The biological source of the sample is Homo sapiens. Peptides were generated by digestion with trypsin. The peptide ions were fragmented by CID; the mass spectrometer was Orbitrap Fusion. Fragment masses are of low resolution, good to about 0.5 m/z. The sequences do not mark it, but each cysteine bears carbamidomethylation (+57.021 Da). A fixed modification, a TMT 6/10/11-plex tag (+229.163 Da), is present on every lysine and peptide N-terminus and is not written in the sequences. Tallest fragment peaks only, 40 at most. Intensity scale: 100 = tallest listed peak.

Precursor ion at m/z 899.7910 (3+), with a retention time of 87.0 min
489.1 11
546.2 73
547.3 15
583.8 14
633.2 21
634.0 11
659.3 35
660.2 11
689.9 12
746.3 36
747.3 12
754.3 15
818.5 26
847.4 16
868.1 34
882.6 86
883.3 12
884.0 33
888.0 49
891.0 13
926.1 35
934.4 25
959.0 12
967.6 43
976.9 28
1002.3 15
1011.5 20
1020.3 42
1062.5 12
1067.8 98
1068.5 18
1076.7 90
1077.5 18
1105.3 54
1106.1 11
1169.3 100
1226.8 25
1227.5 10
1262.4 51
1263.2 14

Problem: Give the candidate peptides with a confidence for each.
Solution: HETAQQLEVLEQQSTSLGQDAR (confidence 99%)

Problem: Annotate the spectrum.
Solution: 1169.3: b19(2+), 1076.7: b17(2+), 882.6: b13(2+), 546.2: y5, 1105.3: b18(2+), 1262.4: b21(2+), 967.6: b15-18(2+), 1020.3: b16(2+), 746.3: y7, 926.1: b14(2+), 659.3: y6, 976.9: b15(2+), 818.5: b12(2+), 934.4: y9, 1226.8: b20(2+), 633.2: b9(2+), 847.4: y8, 547.3: y5+i, 754.3: b11(2+), 583.8: b8(2+), 1062.5: y10, 689.9: b10(2+), 747.3: y7+i, 489.1: y4

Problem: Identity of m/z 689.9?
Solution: The signal at m/z 689.9 is annotated b10(2+): the first 10 residues (HETAQQLEVL), charge 2+.